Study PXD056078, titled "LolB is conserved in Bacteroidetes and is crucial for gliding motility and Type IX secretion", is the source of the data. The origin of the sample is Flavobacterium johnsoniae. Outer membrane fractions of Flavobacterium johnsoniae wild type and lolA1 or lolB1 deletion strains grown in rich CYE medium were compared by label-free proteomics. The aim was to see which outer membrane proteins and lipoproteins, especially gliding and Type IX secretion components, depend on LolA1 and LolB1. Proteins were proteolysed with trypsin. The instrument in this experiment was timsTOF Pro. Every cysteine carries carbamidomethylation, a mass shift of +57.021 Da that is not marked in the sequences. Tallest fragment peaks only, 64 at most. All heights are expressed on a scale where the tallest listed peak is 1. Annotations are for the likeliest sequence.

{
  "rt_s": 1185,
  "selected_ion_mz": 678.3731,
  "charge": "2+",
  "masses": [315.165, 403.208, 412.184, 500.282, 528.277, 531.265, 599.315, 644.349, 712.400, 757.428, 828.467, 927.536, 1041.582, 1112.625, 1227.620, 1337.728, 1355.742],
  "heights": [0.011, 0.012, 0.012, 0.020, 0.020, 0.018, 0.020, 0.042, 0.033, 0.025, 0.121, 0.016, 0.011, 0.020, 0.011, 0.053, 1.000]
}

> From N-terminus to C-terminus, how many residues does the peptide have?
12 residues long.

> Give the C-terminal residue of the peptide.
That is arginine (R).

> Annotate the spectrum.
403.208,y(3) +NNR
531.265,y(4) +Q
644.349,y(5) +L
757.428,y(6) +I
828.467,y(7) +A
927.536,y(8) +V
1041.582,y(9) +N
1112.625,y(10) +A
315.165,b(3) +KDA
528.277,b(5) +NV
599.315,b(6) +A
712.400,b(7) +I
412.184,b(4)-17
500.282,a(5)
1355.742,parent

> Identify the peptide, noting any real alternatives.
KDANVAILQNNR
How sure: 99%

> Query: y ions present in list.
y3, y4, y5, y6, y7, y8, y9 and y10.

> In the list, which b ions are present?
b3, b5, b6 and b7.